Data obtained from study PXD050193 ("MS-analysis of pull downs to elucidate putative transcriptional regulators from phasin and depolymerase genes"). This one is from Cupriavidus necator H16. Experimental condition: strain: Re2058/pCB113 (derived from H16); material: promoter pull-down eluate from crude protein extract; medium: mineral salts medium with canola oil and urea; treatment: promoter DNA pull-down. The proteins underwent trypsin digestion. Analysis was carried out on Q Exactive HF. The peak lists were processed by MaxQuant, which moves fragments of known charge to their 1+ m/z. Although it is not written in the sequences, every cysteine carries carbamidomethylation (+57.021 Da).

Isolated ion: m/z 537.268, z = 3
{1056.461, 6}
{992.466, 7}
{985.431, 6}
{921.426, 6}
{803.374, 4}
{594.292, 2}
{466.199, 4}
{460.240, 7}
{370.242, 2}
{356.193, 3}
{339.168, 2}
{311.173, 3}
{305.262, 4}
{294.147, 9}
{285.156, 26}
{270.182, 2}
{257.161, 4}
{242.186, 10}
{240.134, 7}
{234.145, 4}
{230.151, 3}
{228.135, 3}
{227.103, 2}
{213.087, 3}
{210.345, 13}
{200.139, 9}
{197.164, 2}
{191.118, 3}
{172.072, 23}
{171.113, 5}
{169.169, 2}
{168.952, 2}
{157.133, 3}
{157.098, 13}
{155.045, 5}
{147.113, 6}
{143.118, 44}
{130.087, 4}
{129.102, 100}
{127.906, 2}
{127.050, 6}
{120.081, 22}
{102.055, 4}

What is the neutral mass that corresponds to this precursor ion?
(m/z − 1.00728) × 3 = 1608.782 Da.

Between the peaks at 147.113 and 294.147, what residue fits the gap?
The peaks are 147.034 apart, matching methionine (M) with oxidation with residue mass 147.035.

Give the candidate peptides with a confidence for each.
GVIGNIAFDEKGDM[Oxidation]K
Posterior probability: 99%
Close rivals: n/a

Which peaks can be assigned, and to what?
102.055 (immonium E), 120.081 (immonium F), 129.102 (a2), 130.087 (y1-NH3), 143.118 (int. IG-CO), 147.113 (y1), 157.098 (b2), 171.113 (int. IG), 172.072 (int. GN), 200.139 (int. NI-CO), 228.135 (int. NI), 230.151 (y2-CH4SO), 242.186 (a3), 270.182 (b3), 285.156 (int. IGN), 294.147 (y2), 356.193 (int. GNIA), 466.199 (y4), 594.292 (y5), 921.426 (y8-CH4SO), 985.431 (y8), 992.466 (y9-CH4SO), 1056.461 (y9)